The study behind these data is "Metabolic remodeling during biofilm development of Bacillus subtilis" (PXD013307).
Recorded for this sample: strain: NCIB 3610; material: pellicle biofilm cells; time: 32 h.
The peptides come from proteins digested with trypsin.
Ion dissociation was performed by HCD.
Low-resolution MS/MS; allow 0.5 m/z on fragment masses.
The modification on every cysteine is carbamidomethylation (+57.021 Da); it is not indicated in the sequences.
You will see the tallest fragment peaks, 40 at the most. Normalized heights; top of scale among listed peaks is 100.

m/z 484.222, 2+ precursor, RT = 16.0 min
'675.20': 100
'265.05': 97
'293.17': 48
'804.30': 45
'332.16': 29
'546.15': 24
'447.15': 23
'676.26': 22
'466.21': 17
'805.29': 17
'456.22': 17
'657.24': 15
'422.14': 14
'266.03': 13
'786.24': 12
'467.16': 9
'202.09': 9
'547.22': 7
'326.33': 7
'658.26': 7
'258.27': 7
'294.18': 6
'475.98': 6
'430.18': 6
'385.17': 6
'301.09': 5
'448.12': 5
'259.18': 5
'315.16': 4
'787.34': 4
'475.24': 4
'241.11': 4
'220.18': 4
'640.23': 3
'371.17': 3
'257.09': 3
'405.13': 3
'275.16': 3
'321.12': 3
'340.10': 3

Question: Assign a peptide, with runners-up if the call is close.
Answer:
1) YEEVDGQK: secure

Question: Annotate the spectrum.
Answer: 257.09: y2-H2O, 265.05: a2, 275.16: y2, 293.17: b2, 315.16: y3-NH3, 332.16: y3, 422.14: b3, 430.18: y4-NH3, 447.15: y4, 448.12: y4 iso1, 475.24: precursor-H2O^2+, 546.15: y5, 547.22: y5 iso1, 657.24: y6-H2O, 675.20: y6, 676.26: y6 iso1, 786.24: y7-H2O, 804.30: y7, 805.29: y7 iso1

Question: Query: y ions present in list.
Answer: y2, y3, y4, y5, y6 and y7.